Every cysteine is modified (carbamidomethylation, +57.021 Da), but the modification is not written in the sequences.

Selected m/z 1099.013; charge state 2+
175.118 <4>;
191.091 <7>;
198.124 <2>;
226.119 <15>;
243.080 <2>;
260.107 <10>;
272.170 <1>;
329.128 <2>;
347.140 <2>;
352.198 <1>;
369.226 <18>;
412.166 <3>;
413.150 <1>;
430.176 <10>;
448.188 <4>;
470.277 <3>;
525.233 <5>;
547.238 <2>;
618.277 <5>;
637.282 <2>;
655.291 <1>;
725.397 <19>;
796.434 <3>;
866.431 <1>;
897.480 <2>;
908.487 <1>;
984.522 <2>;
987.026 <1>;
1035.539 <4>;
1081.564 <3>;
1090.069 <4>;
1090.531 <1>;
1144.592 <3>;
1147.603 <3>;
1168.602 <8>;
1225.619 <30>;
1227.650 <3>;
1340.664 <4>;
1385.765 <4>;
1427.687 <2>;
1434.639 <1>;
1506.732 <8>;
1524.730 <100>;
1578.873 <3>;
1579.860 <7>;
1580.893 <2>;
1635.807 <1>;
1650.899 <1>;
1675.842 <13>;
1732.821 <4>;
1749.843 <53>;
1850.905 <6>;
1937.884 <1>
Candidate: MQSTPQPSDGPSSTAPSATPPR (firm, 99%)
Modifications: none
Molecular formula: C90H145N27O35S
Theoretical neutral mass: 2196.0117 Da
Matched intensity: 81%
Bond coverage: 16 of 21
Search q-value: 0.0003
Protein's organism: Streptomyces rimosus
Observed mass: 2196.011 Da
Residues the ladder does not order: M1-Q2, P5-Q6, P11-S12, P16-A18
Peak annotations:
y1 +R	175.12
y2 +P	272.17
y3 +P	369.23
y4 +T	470.28
y7 +PSA	725.40
y8 +A	796.43
y9 +T	897.48
y10 +S	984.52
y12 +PS	1168.60
y13 +G	1225.62
y14 +D	1340.66
y15 +S	1427.69
y16 +P	1524.73
y18 +PQ	1749.84
y19 +T	1850.91
b2 +MQ	260.11
b3 +S	347.14
b4 +T	448.19
y3-NH3	352.20
y16-H2O	1506.73
y18-NH3	1732.82
y18-H2O^2	866.43
b2-NH3	243.08
b3-H2O	329.13
b4-H2O	430.18
b6-H2O	655.29
PQ-CO internal	198.12
PQ internal	226.12
PQPSD internal	525.23

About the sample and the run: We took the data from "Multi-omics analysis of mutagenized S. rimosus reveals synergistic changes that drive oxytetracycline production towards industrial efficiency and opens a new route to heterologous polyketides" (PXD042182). The analysed material came from Streptomyces rimosus subsp. rimosus. Sample details: material: cells. The protein sample was treated with trypsin for digestion. Mass spectrometer used: Q Exactive HF. These are deconvoluted peaks, so an ion of higher charge, the precursor included, can appear at its 1+ m/z.